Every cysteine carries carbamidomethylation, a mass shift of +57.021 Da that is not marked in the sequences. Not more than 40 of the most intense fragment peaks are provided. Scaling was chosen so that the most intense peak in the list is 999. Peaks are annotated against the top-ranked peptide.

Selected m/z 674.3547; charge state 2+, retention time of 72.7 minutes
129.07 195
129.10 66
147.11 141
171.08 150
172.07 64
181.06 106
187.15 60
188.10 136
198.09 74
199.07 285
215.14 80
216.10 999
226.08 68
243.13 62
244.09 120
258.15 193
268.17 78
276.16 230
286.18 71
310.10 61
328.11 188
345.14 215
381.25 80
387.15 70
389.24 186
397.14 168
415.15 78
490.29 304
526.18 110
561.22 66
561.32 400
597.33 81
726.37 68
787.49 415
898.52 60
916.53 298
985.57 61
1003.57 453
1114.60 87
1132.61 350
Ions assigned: 147.11 y_1 +K; 276.16 y_2 +E; 389.24 y_3 +I; 490.29 y_4 +T; 561.32 y_5 +A; 787.49 y_7 +LL; 916.53 y_8 +E; 1003.57 y_9 +S; 1132.61 y_10 +E; 216.10 b_2 +TN; 345.14 b_3 +E; 561.22 b_5 +SE; 129.10 y_1-H2O; 258.15 y_2-H2O; 898.52 y_8-H2O; 1114.60 y_10-H2O; 198.09 b_2-H2O; 199.07 b_2-NH3; 328.11 b_3-NH3; 415.15 b_4-NH3; 188.10 a_2; 187.15 int TI-CO; 215.14 int TI; 226.08 int NE-H2O; 243.13 int EL; 244.09 int NE; 268.17 int LAT-H2O; 286.18 int LAT
Top candidate: TNESELLATIEK, probability 99%
Modified residues: none
Formula: C57H98N14O23
Calculated mass: 1346.6929 Da
Error: +1.4 ppm
Share of listed intensity explained: 83%
Backbone bonds with an ion: 9 of 11
Order not fixed by the main ion series: T1-N2

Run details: The origin of the sample is Sporothrix sp. Extracellular vesicles were isolated from two sporotrichosis agents, Sporothrix brasiliensis and Sporothrix schenckii, grown on solid medium, and their protein cargo was characterised by label-free proteomics to find shared and species-specific components. Three biological replicates per species were run, mostly in technical duplicate. Proteolysis: trypsin. Mass spectrometer Orbitrap Exploris 480, fragmentation HCD.